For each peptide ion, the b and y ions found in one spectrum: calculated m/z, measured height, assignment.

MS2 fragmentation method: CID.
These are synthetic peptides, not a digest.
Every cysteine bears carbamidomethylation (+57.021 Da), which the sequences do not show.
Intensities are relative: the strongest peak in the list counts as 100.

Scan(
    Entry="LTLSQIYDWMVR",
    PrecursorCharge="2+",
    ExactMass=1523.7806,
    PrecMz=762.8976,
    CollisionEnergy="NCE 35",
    peaks=[(215.139,0.9,"b2"),(274.187,4.7,"y2"),(328.223,2.0,"b3"),(405.228,17.2,"y3"),(415.255,3.8,"b4"),(435.202,0.5,"y6^2"),(543.314,11.1,"b5"),(555.774,3.4,"y8^2"),(591.307,21.3,"y4"),(599.290,20.8,"y9^2"),(655.832,43.3,"y10^2"),(656.398,43.3,"b6"),(706.334,100.0,"y5"),(706.356,100.0,"y11^2"),(819.461,7.9,"b7"),(869.397,97.4,"y6"),(934.488,12.9,"b8"),(982.482,46.2,"y7"),(1110.540,18.7,"y8"),(1120.567,10.9,"b9"),(1197.572,30.7,"y9"),(1251.608,6.2,"b10"),(1310.656,7.8,"y10"),(1350.676,9.8,"b11"),(1411.704,0.2,"y11")]
)

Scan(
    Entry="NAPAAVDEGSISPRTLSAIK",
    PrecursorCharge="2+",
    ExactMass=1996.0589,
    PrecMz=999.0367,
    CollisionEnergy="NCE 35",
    peaks=[(283.140,0.5,"b3"),(331.234,1.0,"y3"),(354.177,1.6,"b4"),(418.266,1.9,"y4"),(425.214,4.5,"b5"),(524.283,4.7,"b6"),(531.350,0.6,"y5"),(543.338,0.9,"y10^2"),(615.364,0.6,"y12^2"),(632.398,3.0,"y6"),(639.310,4.0,"b7"),(679.886,3.8,"y13^2"),(683.341,1.9,"b14^2"),(737.399,4.1,"y14^2"),(768.352,5.3,"b8"),(786.933,3.1,"y15^2"),(788.499,4.0,"y7"),(790.407,2.4,"b16^2"),(822.452,7.0,"y16^2"),(825.374,1.9,"b9"),(833.923,6.7,"b17^2"),(869.442,5.4,"b18^2"),(885.552,21.2,"y8"),(906.497,100.0,"y18^2"),(912.406,3.7,"b10"),(925.984,4.7,"b19^2"),(942.015,13.0,"y19^2"),(972.584,23.8,"y9"),(1025.490,2.8,"b11"),(1085.668,6.5,"y10"),(1112.522,2.7,"b12"),(1172.700,4.4,"y11"),(1209.575,0.3,"b13"),(1229.721,15.3,"y12"),(1358.764,26.0,"y13"),(1365.676,1.7,"b14"),(1466.723,1.1,"b15"),(1473.791,19.6,"y14"),(1572.859,7.7,"y15"),(1579.807,4.1,"b16"),(1643.896,2.3,"y16"),(1666.839,1.8,"b17"),(1714.933,0.5,"y17"),(1737.877,1.6,"b18"),(1811.986,1.3,"y18"),(1850.961,1.5,"b19")]
)

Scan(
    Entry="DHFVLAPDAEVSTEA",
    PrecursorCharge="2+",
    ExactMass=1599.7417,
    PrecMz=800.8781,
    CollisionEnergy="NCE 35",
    peaks=[(253.093,1.2,"b2"),(320.145,3.9,"y3"),(400.162,5.1,"b3"),(407.177,8.0,"y4"),(448.219,0.1,"b8^2"),(499.230,12.2,"b4"),(506.246,6.8,"y5"),(548.259,3.4,"b10^2"),(597.793,15.2,"b11^2"),(612.314,35.1,"b5"),(635.288,6.5,"y6"),(641.309,11.4,"b12^2"),(683.351,100.0,"b6"),(691.833,6.2,"b13^2"),(743.365,5.2,"y14^2"),(756.354,97.9,"b14^2"),(780.404,4.7,"b7"),(895.431,4.7,"b8"),(918.405,70.5,"y9"),(966.468,13.5,"b9"),(989.442,30.5,"y10"),(1095.510,25.6,"b10"),(1102.526,8.6,"y11"),(1194.579,47.3,"b11"),(1201.595,0.7,"y12"),(1281.611,12.6,"b12"),(1348.663,0.7,"y13"),(1382.659,9.3,"b13")]
)